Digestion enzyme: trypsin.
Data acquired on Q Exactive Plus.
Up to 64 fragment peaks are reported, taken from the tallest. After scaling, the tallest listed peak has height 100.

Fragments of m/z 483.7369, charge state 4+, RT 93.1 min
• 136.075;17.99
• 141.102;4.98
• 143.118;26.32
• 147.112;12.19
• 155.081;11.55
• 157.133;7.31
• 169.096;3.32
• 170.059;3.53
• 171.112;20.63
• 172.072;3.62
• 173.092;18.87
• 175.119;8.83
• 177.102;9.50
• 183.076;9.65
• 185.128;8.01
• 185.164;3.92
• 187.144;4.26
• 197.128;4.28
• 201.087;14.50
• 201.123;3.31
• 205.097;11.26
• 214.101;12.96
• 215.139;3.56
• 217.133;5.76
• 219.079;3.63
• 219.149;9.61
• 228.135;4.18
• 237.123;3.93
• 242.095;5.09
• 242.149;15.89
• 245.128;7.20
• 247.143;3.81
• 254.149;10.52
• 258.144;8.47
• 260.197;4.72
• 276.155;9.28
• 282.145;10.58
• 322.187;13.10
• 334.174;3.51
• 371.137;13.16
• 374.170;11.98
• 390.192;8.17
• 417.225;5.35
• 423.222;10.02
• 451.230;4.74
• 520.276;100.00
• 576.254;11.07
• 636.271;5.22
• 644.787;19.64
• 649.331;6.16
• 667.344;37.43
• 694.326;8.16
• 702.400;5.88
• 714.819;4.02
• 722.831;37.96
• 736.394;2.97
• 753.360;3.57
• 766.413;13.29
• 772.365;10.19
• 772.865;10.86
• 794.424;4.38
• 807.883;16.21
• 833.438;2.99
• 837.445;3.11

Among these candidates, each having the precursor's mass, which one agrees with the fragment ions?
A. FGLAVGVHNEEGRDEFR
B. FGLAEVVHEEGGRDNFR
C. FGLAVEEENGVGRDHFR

A

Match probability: 0.90
Assigned peaks: 175.119 (y(1)); 177.102 (a(2)); 205.097 (b(2)); 228.135 (int AVG); 242.149 (int GLA); 322.187 (y(2)); 390.192 (y(6)(2+)); 451.230 (y(3)); 576.254 (y(9)(2+)); 636.271 (y(10)-17(2+)); 644.787 (y(10)(2+)); 694.326 (y(11)(2+)); 722.831 (y(12)(2+)); 772.365 (y(13)(2+)); 772.865 (y(13)(2+) iso1); 807.883 (y(14)(2+))